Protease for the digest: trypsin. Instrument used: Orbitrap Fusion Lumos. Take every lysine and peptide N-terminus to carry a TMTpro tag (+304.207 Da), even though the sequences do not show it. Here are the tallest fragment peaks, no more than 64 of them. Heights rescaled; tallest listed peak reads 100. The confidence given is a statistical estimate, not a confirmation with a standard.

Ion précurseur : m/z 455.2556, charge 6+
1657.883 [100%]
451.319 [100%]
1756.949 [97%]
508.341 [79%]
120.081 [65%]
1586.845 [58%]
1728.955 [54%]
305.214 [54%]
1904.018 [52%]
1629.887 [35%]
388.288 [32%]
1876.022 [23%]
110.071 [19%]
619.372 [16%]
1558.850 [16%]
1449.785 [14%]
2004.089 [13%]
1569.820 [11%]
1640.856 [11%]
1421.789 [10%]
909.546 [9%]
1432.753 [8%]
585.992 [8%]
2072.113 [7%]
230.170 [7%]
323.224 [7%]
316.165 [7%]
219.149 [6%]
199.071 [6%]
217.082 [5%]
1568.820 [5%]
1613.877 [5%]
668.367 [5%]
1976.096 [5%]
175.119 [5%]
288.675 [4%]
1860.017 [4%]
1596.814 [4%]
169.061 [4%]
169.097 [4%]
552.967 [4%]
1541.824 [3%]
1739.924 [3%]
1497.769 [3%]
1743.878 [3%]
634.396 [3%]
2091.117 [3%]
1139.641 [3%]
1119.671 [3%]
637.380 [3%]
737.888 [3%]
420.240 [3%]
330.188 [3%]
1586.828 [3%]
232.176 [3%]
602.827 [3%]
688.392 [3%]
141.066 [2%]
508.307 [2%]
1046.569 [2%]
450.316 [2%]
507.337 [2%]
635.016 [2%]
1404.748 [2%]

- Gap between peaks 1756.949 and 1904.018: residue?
  The observed gap, 147.069, agrees with the residue mass of phenylalanine (F), 147.068.

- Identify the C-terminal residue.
  Lysine [K].

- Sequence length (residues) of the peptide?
  19 residues long.

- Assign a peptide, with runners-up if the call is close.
    DRPHEGTRPVHAVFVSEGK (very strong)

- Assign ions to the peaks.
  110.071 Imm-H, 120.081 Imm-F, 199.071 internal SE-H2O, 217.082 internal SE, 288.675 b2++, 305.214 whole tag, 420.240 b1+, 451.319 y1+, 508.341 y2+, 619.372 y3-H2O+, 637.380 y3+, 668.367 b15+++, 1421.789 a10+, 1432.753 b10-NH3+, 1449.785 b10+, 1558.850 a11+, 1569.820 b11-NH3+, 1586.845 b11+, 1629.887 a12+, 1640.856 b12-NH3+, 1657.883 b12+, 1728.955 a13+, 1739.924 b13-NH3+, 1756.949 b13+, 1876.022 a14+, 1904.018 b14+, 2072.113 b16-H2O+

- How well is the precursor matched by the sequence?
  theoretical_mz=455.2558; error=-0.4 ppm.

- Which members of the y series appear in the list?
  y1, y2 and y3.

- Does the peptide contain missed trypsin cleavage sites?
  No.

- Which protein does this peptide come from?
  Coronin-1A (Coro1a, O89053), residues 215 to 233.